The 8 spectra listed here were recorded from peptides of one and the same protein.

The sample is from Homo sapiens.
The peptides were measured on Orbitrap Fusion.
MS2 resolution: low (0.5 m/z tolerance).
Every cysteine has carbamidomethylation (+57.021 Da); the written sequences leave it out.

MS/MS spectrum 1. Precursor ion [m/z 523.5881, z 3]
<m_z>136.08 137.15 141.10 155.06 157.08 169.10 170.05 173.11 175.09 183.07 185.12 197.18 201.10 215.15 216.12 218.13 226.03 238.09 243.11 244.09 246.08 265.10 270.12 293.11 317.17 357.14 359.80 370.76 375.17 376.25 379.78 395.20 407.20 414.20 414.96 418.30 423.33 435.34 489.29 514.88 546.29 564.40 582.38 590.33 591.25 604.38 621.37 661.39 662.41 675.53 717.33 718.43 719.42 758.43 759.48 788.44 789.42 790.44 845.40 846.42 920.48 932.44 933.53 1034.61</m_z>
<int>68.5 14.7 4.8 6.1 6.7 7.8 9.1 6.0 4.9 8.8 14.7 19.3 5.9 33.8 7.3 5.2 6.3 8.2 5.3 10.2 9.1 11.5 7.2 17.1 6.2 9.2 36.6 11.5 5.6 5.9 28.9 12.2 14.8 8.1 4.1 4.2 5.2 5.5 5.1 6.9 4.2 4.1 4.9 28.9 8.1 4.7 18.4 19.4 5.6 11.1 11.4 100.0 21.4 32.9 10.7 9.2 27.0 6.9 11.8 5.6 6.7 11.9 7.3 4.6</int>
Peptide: EIYENMAPGENK(+8.01)R(+10.01)
Confidence: 99%
Peak annotations: 136.08: Imm-Y | 185.12: y1 | 215.15: a2 | 218.13: y3++ | 243.11: b2 | 359.80: y6++ | 395.20: y7++ | 418.30: y3-NH3 | 435.34: y3 | 546.29: y4-H2O | 564.40: y4 | 582.38: y10++ | 604.38: y5-NH3 | 621.37: y5 | 718.43: y6 | 719.42: y6 13C | 789.42: y7 | 790.44: y7 13C | 920.48: y8 | 1034.61: y9

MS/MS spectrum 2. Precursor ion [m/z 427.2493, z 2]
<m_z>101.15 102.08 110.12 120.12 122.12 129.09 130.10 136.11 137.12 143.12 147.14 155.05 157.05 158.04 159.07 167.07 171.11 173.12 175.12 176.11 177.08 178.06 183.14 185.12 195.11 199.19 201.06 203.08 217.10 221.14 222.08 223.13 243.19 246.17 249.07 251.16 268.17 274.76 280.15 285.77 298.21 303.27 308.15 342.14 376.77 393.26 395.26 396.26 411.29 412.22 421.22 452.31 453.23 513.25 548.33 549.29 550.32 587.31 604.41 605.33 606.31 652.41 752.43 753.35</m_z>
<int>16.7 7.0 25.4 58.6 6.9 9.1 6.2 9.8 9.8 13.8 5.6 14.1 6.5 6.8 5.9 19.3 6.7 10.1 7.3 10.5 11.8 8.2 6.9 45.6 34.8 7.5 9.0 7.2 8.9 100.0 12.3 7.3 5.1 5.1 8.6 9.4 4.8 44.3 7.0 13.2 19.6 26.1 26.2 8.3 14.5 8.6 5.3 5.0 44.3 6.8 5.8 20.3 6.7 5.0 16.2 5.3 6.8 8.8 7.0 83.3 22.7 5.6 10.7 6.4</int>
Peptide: TFGHLLR(+10.01)
Confidence: 99%
Peak annotations: 110.12: Imm-H | 120.12: Imm-F | 167.07: y1-H2O | 185.12: y1 | 221.14: a2 | 249.07: b2 | 274.76: y4++ | 280.15: y2-H2O | 298.21: y2 | 303.27: y5++ | 376.77: y6++ | 393.26: y3-H2O | 411.29: y3 | 412.22: y3 13C | 548.33: y4 | 549.29: y4 13C | 605.33: y5 | 606.31: y5 13C | 752.43: y6 | 753.35: y6 13C

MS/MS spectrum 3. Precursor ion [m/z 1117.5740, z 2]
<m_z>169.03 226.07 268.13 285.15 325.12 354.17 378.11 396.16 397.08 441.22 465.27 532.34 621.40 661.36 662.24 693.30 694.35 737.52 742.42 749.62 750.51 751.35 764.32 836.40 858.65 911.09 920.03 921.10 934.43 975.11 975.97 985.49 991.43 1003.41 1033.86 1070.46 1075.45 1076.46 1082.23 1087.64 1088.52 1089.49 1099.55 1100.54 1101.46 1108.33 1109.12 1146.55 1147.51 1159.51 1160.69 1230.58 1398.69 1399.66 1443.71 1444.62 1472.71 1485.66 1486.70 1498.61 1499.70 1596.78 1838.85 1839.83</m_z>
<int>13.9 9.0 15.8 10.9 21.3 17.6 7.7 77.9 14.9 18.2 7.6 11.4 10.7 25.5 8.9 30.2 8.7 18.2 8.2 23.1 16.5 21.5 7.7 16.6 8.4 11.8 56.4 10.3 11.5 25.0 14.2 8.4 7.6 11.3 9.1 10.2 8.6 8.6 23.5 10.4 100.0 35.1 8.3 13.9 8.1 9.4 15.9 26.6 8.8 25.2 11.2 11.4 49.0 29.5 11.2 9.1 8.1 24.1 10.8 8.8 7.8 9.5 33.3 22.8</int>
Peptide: APVQPQQSPAAAPGGTDEK(+8.01)PSGK(+8.01)
Confidence: 99%
Peak annotations: 169.03: b2 | 268.13: b3 | 396.16: y4 or b4 | 465.27: a5 | 532.34: y5 | 621.40: b6 | 661.36: y6 | 662.24: y6 13C | 836.40: b8 | 911.09: y19-H2O++ or b19-H2O++ | 920.03: y19++ or b19++ | 934.43: y9 | 975.11: y20-H2O++ | 991.43: y10 | 1070.46: y11-H2O | 1075.45: b11 | 1082.23: y22++ | 1088.52: y11 | 1089.49: y11 13C | 1108.33: precursor-H2O++ | 1146.55: b12 | 1147.51: b12 13C | 1159.51: y12 | 1160.69: y12 13C | 1230.58: y13 | 1398.69: y15 | 1399.66: y15 13C | 1485.66: y16 | 1486.70: y16 13C | 1596.78: y17-NH3 | 1838.85: y19 | 1839.83: y19 13C

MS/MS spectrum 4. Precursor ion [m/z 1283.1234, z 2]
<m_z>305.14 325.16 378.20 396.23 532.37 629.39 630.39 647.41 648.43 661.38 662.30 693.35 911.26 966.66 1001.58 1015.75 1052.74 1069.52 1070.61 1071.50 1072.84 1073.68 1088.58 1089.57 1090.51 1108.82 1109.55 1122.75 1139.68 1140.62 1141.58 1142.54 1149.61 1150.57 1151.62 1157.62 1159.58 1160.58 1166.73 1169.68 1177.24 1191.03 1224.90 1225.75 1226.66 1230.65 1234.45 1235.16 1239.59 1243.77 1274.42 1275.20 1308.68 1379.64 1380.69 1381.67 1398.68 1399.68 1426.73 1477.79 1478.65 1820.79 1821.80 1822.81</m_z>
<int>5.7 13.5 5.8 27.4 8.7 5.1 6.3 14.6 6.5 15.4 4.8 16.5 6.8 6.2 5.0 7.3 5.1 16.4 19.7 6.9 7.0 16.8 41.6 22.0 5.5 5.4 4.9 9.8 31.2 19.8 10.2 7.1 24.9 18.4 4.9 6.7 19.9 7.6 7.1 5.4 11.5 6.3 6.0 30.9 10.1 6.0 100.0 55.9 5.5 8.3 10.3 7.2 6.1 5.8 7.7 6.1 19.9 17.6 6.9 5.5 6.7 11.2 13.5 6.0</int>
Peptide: DK(+8.01)APVQPQQS(+79.97)PAAAPGGTDEK(+8.01)PSGK(+8.01)
Confidence: 99%
Peak annotations: 305.14: b3-H2O | 378.20: y4-H2O | 396.23: y4 | 532.37: y5 | 629.39: b6-H2O | 630.39: b6-NH3 | 647.41: b6 | 648.43: b6 13C | 661.38: y6 | 662.30: y6 13C | 1069.52: b10-H3PO4 | 1070.61: y11-H2O | 1073.68: y21++ | 1088.58: y11 | 1089.57: y11 13C | 1139.68: a10 | 1149.61: b10-H2O | 1159.58: y12 | 1160.58: y12 13C | 1166.73: b11-H3PO4 | 1225.75: y24++ | 1230.65: y13 | 1234.45: precursor-H3PO4++ | 1274.42: precursor-H2O++ | 1308.68: b13-H3PO4 | 1379.64: b14-H3PO4 | 1380.69: y15-H2O | 1398.68: y15 | 1399.68: y15 13C | 1477.79: b14 | 1820.79: y19-H3PO4 | 1821.80: y18 | 1822.81: y18 13C

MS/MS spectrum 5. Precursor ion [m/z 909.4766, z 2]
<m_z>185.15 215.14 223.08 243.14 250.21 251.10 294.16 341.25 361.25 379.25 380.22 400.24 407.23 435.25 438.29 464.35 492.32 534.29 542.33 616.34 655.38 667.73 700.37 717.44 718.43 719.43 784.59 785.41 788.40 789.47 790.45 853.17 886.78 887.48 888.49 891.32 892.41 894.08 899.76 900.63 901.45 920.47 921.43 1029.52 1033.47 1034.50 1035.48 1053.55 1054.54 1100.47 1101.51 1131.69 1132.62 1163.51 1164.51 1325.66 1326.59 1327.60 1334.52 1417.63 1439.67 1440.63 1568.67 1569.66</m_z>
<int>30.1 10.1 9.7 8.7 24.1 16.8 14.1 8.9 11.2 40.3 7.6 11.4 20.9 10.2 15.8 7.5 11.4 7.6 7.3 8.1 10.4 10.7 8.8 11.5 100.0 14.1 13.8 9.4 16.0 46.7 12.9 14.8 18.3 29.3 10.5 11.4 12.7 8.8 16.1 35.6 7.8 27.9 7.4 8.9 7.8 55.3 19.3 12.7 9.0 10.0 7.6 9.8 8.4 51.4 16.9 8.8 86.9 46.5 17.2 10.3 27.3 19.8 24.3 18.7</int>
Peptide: LK(+8.01)EIYENMAPGENK(+8.01)R(+10.01)
Confidence: 99%
Peak annotations: 185.15: y1 | 250.21: b2 | 361.25: b3-H2O | 379.25: b3 | 380.22: b3 13C | 435.25: y3 | 464.35: a4 | 492.32: b4 | 655.38: b5 | 700.37: y6-H2O | 718.43: y6 | 719.43: y6 13C | 789.47: y7 | 790.45: y7 13C | 853.17: y14++ | 900.63: precursor-H2O++ | 920.47: y8 | 921.43: y8 13C | 1029.52: b8 | 1034.50: y9 | 1035.48: y9 13C | 1100.47: b9 | 1101.51: b9 13C | 1163.51: y10 | 1164.51: y10 13C | 1326.59: y11 | 1327.60: y11 13C | 1439.67: y12 | 1440.63: y12 13C | 1568.67: y13 | 1569.66: y13 13C

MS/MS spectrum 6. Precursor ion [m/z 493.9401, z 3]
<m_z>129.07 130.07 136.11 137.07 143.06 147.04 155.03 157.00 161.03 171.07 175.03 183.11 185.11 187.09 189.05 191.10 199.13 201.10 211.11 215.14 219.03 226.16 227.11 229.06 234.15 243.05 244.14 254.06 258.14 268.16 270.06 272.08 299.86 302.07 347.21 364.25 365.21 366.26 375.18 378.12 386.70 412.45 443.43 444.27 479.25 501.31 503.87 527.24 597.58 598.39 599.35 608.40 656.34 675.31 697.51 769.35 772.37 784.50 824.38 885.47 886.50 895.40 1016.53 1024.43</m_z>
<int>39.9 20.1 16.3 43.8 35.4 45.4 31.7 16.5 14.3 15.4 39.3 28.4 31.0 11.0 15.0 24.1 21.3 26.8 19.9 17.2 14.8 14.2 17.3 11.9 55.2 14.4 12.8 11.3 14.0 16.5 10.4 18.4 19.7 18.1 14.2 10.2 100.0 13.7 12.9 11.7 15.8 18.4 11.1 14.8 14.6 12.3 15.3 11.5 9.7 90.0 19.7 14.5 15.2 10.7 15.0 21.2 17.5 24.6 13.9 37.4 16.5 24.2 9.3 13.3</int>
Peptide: SSTTSMTSVPK(+8.01)PLK(+8.01)
Confidence: 99%
Peak annotations: 137.07: y1-H2O | 147.04: a2 | 155.03: y1 | 157.00: b2-H2O | 175.03: b2 | 183.11: y3++ | 268.16: y2 | 299.86: y5++ | 347.21: y3-H2O | 365.21: y3 | 366.26: y3 13C | 443.43: y8++ | 501.31: y4 | 598.39: y5 | 599.35: y5 13C | 697.51: y6 | 784.50: y7 | 885.47: y8 | 886.50: y8 13C | 1016.53: y9

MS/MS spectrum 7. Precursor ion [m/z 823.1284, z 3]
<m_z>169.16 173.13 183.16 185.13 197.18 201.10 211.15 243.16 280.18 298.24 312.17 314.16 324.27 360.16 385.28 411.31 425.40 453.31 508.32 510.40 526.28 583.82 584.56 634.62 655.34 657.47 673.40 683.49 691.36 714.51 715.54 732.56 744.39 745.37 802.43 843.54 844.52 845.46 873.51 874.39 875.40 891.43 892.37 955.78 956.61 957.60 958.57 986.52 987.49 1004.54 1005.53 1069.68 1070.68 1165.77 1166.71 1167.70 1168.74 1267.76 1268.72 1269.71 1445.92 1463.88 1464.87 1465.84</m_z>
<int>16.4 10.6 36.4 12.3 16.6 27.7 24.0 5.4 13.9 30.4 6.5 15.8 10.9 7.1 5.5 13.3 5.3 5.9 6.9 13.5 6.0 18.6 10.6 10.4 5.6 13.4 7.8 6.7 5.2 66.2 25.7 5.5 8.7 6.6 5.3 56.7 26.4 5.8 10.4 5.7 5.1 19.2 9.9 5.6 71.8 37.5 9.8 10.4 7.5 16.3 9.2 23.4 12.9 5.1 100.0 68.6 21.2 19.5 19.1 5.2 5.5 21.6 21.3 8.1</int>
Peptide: AELATEEFLPVTPILEGFVILR(+10.01)
Confidence: 99%
Peak annotations: 173.13: a2 | 183.16: b2-H2O | 185.13: y1 | 201.10: b2 | 280.18: y2-H2O | 298.24: y2 | 314.16: b3 | 385.28: b4 | 411.31: y3 | 510.40: y4 | 583.82: y10++ | 634.62: y11++ | 657.47: y5 | 714.51: y6 | 715.54: y6 13C | 732.56: y13++ | 744.39: b7 | 843.54: y7 | 844.52: y7 13C | 873.51: b8-H2O | 874.39: b8-H2O 13C | 891.43: b8 | 892.37: b8 13C | 956.61: y8 | 957.60: y8 13C | 986.52: b9-H2O | 987.49: b9-H2O 13C | 1004.54: b9 | 1005.53: b9 13C | 1069.68: y9 | 1070.68: y9 13C | 1166.71: y10 | 1167.70: y10 13C | 1267.76: y11 | 1268.72: y11 13C | 1445.92: y13-H2O | 1463.88: y13 | 1464.87: y13 13C

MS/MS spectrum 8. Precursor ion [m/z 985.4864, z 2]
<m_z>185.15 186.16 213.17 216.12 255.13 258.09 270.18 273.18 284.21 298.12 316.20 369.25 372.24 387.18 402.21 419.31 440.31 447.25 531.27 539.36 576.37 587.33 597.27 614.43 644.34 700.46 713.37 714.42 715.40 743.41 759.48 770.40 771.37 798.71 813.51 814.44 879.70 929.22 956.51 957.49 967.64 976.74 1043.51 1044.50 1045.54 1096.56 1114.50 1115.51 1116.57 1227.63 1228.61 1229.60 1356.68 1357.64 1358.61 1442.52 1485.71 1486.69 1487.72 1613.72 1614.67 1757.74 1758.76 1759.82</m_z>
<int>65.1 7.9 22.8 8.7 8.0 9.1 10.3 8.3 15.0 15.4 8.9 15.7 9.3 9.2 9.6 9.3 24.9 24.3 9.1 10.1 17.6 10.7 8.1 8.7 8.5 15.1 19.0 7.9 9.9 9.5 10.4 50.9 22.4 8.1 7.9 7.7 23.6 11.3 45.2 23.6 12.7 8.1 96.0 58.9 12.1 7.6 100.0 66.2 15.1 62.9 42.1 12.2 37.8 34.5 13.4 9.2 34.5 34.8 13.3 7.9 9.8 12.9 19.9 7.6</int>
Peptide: LVGSQEELASWGHEYVR(+10.01)
Confidence: 99%
Peak annotations: 185.15: y1 or a2 | 213.17: b2 | 270.18: b3 | 284.21: y2 | 447.25: y3 | 576.37: y4 | 597.27: b6-NH3 | 614.43: b6 or y10++ | 713.37: y5 | 714.42: y5 13C | 715.40: a7 | 743.41: b7 | 770.40: y6 | 771.37: y6 13C | 879.70: y15++ | 929.22: y16++ | 956.51: y7 | 957.49: y7 13C | 976.74: precursor-H2O++ | 1043.51: y8 | 1044.50: y8 13C | 1096.56: y9-H2O | 1114.50: y9 | 1115.51: y9 13C | 1227.63: y10 | 1228.61: y10 13C | 1356.68: y11 | 1357.64: y11 13C | 1485.71: y12 | 1486.69: y12 13C | 1613.72: y13 | 1614.67: y13 13C | 1757.74: y15

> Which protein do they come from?
26S proteasome non-ATPase regulatory subunit 2 (PSMD2, Q13200).

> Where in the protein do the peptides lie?
DKAPVQPQQSPAAAPGGTDEKPSGK (7-31), APVQPQQSPAAAPGGTDEKPSGK (9-31), SSTTSMTSVPKPLK (84-97), LKEIYENMAPGENKR (106-120), EIYENMAPGENKR (108-120), LVGSQEELASWGHEYVR (144-160), TFGHLLR (674-680), AELATEEFLPVTPILEGFVILR (880-901).

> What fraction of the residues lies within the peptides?
100/908 residues (11%).